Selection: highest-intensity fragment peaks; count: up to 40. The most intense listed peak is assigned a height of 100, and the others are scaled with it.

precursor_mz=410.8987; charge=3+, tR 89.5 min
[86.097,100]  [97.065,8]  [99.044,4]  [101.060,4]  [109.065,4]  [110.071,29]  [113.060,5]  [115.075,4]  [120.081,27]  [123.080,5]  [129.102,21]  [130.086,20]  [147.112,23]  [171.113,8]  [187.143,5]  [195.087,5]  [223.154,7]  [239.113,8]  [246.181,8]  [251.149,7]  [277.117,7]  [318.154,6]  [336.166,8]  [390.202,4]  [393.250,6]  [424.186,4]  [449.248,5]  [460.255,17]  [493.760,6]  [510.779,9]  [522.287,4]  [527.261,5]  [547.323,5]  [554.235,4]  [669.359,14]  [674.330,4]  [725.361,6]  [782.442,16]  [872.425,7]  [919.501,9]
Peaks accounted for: 86.097 imm(L/I), 110.071 imm(H), 120.081 imm(F), 129.102 y1-H2O, 130.086 y1-NH3, 147.112 y1, 223.154 internal HL-CO, 239.113 internal TH, 246.181 y2, 251.149 internal HL, 277.117 internal FE, 318.154 internal PTH-H2O, 336.166 internal PTH, 390.202 internal LFE, 393.250 y3, 424.186 internal FEF, 449.248 b4, 460.255 y7^2, 510.779 y8^2, 522.287 y4, 527.261 internal HLFE, 669.359 y5, 725.361 internal PTHLFE, 782.442 y6, 919.501 y7
Possible sequences:
* IPTHLFEFVK (strong)
Mods: none
Monoisotopic mass: 1229.6808 Da
Mass error: -5.3 ppm
Explained intensity: 83%
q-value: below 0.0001
Measured neutral mass: 1229.674 Da
Stretches of unproven order: I1-P2

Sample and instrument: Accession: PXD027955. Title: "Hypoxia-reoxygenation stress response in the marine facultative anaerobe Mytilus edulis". The specimen is from Mytilus edulis. Sample details: material: digestive gland mitochondria; extract: phosphoprotein enrichment; treatment: hypoxia-reoxygenation (10 min anoxia, 15 min reoxygenation). Protease for the digest: trypsin. Run on Q Exactive.